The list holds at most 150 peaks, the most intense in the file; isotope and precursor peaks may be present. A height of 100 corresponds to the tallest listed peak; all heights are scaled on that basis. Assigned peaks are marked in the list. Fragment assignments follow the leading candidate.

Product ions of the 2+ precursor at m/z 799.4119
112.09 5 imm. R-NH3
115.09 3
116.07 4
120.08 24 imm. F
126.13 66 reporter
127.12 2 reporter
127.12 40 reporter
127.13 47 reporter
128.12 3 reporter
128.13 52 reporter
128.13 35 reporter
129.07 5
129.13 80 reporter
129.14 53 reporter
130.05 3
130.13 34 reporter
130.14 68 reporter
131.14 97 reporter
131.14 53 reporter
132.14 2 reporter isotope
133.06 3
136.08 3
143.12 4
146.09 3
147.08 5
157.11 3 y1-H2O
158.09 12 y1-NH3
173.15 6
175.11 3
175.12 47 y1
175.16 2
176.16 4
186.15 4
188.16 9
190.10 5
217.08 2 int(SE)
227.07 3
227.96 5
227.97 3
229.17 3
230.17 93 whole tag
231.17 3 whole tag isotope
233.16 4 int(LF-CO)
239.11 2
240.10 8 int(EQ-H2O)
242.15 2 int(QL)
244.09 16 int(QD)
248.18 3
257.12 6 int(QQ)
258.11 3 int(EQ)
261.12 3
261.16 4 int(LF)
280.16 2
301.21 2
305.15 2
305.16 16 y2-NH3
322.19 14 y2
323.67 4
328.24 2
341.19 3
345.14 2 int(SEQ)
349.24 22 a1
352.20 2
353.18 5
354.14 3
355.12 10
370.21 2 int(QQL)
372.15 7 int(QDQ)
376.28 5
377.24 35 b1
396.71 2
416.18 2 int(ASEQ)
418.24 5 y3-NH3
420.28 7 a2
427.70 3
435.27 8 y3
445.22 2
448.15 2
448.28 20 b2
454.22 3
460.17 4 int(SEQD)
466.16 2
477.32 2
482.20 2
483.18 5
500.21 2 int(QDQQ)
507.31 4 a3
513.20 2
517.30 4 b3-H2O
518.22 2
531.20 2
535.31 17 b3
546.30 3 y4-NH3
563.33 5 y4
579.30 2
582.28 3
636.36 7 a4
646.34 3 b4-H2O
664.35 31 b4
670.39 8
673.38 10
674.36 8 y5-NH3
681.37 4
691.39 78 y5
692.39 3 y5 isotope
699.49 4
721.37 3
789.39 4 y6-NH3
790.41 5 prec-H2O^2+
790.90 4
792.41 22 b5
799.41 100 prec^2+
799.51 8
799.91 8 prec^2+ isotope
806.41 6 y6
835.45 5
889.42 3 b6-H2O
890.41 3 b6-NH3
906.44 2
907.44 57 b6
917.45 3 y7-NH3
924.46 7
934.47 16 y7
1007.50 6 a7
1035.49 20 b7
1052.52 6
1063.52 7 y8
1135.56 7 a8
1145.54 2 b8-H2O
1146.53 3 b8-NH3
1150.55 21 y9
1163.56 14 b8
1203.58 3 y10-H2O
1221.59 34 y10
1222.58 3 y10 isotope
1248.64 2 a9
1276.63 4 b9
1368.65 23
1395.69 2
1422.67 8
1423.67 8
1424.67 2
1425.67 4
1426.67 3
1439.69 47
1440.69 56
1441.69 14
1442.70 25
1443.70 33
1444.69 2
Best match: (+229.16)-FASEQDQQLFR
Conf.: very strong
Modifications: a TMT 6/10/11-plex tag on the N-terminus
Molecular formula: C68[13C]4H109N18[15N]O22
Matched intensity: 77%
Protein's organism: Drosophila melanogaster
Measured neutral mass: 1596.809 Da
Order not fixed by the main ion series: none

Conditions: organism=Drosophila melanogaster. The sample: material: embryos; time: 18-24 h after egg laying; extract: anti-HA immunoprecipitation; mixed conditions: BRWD3-HA IP and Oregon-R control IP, 3 replicates each. Digestion of the proteins employed trypsin. Peptides were fragmented with HCD and the spectra were recorded on Orbitrap Fusion.